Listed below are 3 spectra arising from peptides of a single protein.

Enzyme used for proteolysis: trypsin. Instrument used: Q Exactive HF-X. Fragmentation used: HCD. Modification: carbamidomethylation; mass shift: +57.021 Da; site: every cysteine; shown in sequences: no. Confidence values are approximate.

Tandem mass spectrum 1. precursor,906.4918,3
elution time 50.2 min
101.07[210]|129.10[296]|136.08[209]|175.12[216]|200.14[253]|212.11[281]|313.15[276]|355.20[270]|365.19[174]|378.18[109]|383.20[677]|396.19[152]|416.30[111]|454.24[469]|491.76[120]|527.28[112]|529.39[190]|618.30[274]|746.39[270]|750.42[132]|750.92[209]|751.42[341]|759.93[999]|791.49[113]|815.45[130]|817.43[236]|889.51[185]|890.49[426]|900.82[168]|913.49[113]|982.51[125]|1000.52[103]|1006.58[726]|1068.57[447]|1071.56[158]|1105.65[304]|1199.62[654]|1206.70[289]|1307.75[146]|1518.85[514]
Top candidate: (pyro)-QATVAKPAYSAQPNTTVTNFDILKR (prob. 99%)
Ions assigned: imm(Q) 101.07; imm(Y) 136.08; y1 175.12; y3-NH3++ 200.14; int. PN 212.11; int. PNT 313.15; a4 355.20; b4-H2O 365.19; b4 383.20; y3 416.30; b5 454.24; b10-H2O++ 491.76; b11-H2O++ 527.28; y4 529.39; int. PAYSAQ 618.30; b8 750.42; y13-H2O++ 750.92; y13-NH3++ 751.42; y13++ 759.93; y6 791.49; y14-NH3++ 815.45; precursor-NH3+++ 900.82; b9 913.49; b10-H2O 982.51; b10 1000.52; y8 1006.58; y19++ 1068.57; b11 1071.56; y9 1105.65; b12 1199.62; y10 1206.70; y11 1307.75; y13 1518.85

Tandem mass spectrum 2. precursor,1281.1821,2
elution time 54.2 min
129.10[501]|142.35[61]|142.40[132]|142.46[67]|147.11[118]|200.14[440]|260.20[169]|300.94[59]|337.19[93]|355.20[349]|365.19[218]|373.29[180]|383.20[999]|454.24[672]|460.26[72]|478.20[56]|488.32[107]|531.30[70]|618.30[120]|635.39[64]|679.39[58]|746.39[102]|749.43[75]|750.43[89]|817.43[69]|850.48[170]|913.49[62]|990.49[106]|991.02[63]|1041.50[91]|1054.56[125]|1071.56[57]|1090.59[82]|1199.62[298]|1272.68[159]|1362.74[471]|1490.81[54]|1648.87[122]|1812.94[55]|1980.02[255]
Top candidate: (pyro)-QATVAKPAYSAQPNTTVTNFDILK (prob. 99%)
Ions assigned: y1-H2O 129.10; y1 147.11; int. AK 200.14; y2 260.20; a4 355.20; b4-H2O 365.19; y3 373.29; b4 383.20; b5 454.24; int. KPAY 460.26; int. TNFD 478.20; y4 488.32; int. PAYSAQ 618.30; y5 635.39; b7 679.39; y6 749.43; b8 750.43; y7 850.48; b9 913.49; y19++ 1054.56; b11 1071.56; b12 1199.62; precursor-NH3++ 1272.68; y12 1362.74; y13 1490.81; y15 1648.87; b18 1812.94; y18 1980.02

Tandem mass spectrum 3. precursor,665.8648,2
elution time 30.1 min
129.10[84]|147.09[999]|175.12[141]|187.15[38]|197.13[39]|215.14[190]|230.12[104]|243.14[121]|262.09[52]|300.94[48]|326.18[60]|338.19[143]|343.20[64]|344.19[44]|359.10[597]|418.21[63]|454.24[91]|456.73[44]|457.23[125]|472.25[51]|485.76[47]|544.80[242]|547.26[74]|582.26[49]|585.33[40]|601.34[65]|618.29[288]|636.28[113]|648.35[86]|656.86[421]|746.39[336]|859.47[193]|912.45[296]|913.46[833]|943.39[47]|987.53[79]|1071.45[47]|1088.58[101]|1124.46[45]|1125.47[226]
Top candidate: ELTQLKAENER (prob. 90%)
Ions assigned: y1 175.12; a2 215.14; b2 243.14; b3-H2O 326.18; int. LTQ 343.20; b3 344.19; y3 418.21; b4-H2O 454.24; b4 472.25; y8-NH3++ 485.76; y9++ 544.80; y4 547.26; b5 585.33; y10++ 601.34; y5 618.29; precursor-H2O++ 656.86; y6 746.39; y7 859.47; y8 987.53; y9 1088.58

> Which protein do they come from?
Cell cycle protein GpsB (gpsB, A0AAW9JY55, Carnobacterium maltaromaticum).

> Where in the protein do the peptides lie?
ELTQLKAENER (45-55), QATVAKPAYSAQPNTTVTNFDILK (66-89), QATVAKPAYSAQPNTTVTNFDILKR (66-90).

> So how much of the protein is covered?
The coverage comes to 36 of 109 residues, or 33%.